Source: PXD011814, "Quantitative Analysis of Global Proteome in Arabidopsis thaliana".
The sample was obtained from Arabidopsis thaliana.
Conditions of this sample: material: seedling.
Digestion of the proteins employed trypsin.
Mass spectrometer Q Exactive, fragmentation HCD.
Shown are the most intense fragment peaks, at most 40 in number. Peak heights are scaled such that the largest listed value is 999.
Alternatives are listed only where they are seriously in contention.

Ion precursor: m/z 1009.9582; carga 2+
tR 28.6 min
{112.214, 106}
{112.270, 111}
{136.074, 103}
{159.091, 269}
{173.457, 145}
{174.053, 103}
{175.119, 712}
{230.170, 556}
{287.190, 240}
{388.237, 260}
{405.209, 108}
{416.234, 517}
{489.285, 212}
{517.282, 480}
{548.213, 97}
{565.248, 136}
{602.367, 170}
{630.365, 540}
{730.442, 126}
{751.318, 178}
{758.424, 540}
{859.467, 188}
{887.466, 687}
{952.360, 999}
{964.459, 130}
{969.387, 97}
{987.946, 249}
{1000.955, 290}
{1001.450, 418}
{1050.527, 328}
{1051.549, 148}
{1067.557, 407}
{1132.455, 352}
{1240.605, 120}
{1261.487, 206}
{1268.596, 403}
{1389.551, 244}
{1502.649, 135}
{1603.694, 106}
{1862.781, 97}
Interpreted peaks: y_1 (175.12), y_3 (405.21), y_5 (751.32), y_6 (969.39), y_7 (1132.46), y_8 (1261.49), y_9 (1389.55), y_11 (1603.69), b_1 (287.19), b_2 (416.23), b_3 (517.28), b_4 (630.37), b_5 (758.42), b_6 (887.47), b_7 (1050.53), b_8 (1268.60), y_4-NH3 (548.21), y_6-NH3 (952.36), a_2 (388.24), a_3 (489.29), a_4 (602.37), a_6 (859.47), a_8 (1240.61), prec-H2O++ (1000.96), prec-NH3++ (1001.45), imm. Y (136.07), imm. W (159.09), cleaved tag (230.17)
Putative peptide: (tmt)-GETLQEYW(diox)WC(cam)TER 90%
Calculated mass: 2017.9043 Da; Error: -1.2 ppm; Bond coverage: 10 of 12; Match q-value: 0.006; Residues whose order the peaks leave open: W9-C10, T11-E12